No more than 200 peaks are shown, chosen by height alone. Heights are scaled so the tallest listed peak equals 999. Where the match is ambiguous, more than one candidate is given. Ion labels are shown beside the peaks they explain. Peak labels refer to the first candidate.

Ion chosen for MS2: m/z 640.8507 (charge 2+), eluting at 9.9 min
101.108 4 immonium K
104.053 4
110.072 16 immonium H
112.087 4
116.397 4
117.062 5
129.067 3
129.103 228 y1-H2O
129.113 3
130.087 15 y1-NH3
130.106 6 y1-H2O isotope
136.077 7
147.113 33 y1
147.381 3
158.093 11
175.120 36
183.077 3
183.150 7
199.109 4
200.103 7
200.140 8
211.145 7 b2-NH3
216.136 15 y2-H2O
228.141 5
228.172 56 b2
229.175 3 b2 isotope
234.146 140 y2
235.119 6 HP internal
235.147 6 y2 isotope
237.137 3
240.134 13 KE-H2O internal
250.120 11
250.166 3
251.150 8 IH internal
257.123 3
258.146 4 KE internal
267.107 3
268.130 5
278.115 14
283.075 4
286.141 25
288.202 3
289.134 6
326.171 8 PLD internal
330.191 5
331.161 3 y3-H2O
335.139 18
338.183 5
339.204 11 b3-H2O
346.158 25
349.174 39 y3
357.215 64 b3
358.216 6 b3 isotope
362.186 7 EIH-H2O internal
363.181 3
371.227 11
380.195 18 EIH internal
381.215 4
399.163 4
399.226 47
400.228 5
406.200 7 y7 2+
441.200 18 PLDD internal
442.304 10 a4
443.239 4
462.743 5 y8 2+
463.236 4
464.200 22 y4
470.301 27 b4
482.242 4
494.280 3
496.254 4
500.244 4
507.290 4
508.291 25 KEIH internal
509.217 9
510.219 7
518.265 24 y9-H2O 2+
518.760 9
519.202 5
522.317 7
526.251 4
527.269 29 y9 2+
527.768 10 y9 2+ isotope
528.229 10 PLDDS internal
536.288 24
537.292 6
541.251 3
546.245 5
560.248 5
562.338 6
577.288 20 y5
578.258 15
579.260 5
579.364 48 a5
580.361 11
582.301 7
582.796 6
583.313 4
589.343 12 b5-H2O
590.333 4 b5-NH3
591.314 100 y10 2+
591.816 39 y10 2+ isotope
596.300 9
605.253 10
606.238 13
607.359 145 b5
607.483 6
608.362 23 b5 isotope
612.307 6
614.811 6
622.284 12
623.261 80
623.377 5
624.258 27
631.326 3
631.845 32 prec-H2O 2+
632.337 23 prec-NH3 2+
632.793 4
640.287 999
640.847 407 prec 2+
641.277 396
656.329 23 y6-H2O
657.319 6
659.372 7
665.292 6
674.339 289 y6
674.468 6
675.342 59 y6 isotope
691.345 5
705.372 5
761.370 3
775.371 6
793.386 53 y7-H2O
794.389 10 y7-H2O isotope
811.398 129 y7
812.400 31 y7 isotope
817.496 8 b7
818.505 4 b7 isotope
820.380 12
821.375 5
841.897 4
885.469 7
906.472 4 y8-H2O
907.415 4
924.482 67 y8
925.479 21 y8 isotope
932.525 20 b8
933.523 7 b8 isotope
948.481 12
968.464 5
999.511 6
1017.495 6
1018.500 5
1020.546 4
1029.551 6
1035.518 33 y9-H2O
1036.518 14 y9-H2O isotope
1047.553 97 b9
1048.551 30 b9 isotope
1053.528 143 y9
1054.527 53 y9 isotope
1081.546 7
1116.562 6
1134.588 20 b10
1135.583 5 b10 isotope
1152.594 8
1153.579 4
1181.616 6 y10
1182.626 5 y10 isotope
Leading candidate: VKEIHPLDDSK
Posterior probability: 0.99
Modifications: none
Molecular formula: C56H93N15O19
Calculated monoisotopic mass: 1279.6772 Da
Share of listed intensity explained: 57%
Precursor neutral mass: 1279.687 Da

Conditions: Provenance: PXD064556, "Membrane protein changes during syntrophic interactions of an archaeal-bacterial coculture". The study covers Nitratidesulfovibrio vulgaris str. Hildenborough and Methanococcus maripaludis S2. Sample details: material: whole cells; medium: CCMA medium, anaerobic, 37 °C; time: stationary phase. Enzyme: trypsin. Acquisition details: instrument Orbitrap Exploris 480, fragmentation HCD.